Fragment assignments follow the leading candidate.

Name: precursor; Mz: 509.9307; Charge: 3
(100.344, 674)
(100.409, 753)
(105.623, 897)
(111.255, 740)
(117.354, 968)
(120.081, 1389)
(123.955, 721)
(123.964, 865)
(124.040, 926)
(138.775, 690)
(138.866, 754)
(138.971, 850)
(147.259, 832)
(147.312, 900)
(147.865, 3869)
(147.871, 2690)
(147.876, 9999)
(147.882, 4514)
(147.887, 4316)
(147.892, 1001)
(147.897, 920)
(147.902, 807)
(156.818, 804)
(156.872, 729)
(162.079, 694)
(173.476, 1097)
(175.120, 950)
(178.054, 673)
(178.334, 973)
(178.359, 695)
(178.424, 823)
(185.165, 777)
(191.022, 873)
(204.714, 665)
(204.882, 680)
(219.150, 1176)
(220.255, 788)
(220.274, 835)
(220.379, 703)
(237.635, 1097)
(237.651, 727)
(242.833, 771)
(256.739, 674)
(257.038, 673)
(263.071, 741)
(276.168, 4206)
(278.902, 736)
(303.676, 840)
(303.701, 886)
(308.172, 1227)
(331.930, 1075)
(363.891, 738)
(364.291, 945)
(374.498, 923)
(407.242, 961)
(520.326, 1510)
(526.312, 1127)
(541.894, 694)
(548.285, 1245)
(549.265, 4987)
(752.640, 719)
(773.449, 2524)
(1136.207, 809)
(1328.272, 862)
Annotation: 175.12 [y1]; 276.17 [y2]; 308.17 [b3]; 407.24 [b4]; 520.33 [b5]; 549.27 [y5]
Sequence: AHVVLASSDVGTDTR (confidence 0.90)
Theoretical neutral mass: 1526.7689 Da; Error: +0.9 ppm; Protein's organism: Nitratidesulfovibrio vulgaris; Neutral mass: 1526.770 Da

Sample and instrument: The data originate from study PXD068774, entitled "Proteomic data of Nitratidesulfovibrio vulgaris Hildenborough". The sample was prepared from Nitratidesulfovibrio vulgaris str. Hildenborough. Cell pellets freeze-thaw lysed, deoxycholate, DTT/IAA, in-solution trypsin digestion, BSA spike, C18 ziptip desalting; nanoLC C18 120-min gradient, Orbitrap Fusion positive mode, CID MS2 in ion trap, label-free. Proteolysis was carried out with trypsin. Instrument = Orbitrap Fusion; fragmentation = HCD.